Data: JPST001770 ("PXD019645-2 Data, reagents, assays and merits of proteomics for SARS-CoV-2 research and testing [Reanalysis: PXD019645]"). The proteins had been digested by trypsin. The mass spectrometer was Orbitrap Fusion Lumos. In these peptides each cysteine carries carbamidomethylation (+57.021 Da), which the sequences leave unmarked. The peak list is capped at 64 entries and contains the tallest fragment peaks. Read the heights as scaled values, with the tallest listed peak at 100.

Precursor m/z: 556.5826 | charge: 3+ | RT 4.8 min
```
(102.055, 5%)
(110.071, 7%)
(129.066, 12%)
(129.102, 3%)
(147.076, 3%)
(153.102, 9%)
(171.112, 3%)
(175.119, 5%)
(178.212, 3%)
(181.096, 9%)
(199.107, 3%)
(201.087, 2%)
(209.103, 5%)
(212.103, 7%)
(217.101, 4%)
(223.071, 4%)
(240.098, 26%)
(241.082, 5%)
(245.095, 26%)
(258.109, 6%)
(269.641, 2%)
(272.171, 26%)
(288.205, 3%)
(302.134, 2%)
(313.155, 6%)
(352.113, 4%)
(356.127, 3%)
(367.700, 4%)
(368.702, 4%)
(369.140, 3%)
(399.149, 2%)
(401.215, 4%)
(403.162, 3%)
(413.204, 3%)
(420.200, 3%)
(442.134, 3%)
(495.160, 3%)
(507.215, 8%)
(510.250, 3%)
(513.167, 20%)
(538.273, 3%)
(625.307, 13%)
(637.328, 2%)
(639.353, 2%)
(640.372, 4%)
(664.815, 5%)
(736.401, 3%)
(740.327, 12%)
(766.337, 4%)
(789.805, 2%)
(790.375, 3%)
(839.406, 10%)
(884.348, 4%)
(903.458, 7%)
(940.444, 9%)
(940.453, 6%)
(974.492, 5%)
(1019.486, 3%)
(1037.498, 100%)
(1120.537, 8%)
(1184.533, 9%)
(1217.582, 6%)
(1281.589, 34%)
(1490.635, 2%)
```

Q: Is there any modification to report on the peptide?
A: Yes, the peptide carries oxidation on M5.

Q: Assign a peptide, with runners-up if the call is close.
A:
- EQEPM(ox)PTVDSHEPR	firm, 99%

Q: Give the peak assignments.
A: a1 = 102.06 | immonium H = 110.07 | int. PT-CO = 171.11 | y1 = 175.12 | int. PT-H2O = 181.10 | int. PT = 199.11 | int. PM(ox)-CO = 217.10 | b2-H2O = 240.10 | b2-NH3 = 241.08 | int. PM(ox) = 245.10 | b2 = 258.11 | y4^2+ = 269.64 | y2 = 272.17 | int. VDS = 302.13 | y5^2+ = 313.16 | b3-H2O = 369.14 | y3 = 401.22 | int. PTVD = 413.20 | y7^2+ = 420.20 | y9-H2O^2+ = 510.25 | y4 = 538.27 | y5 = 625.31 | y6 = 740.33 | y7 = 839.41 | y8 = 940.44 | y9-H2O = 1019.49 | y9 = 1037.50 | y10-CH4SO = 1120.54 | y10 = 1184.53 | y11-CH4SO = 1217.58 | y11 = 1281.59

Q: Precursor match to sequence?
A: Calculated m/z 556.5825 implies an error of +0.2 ppm.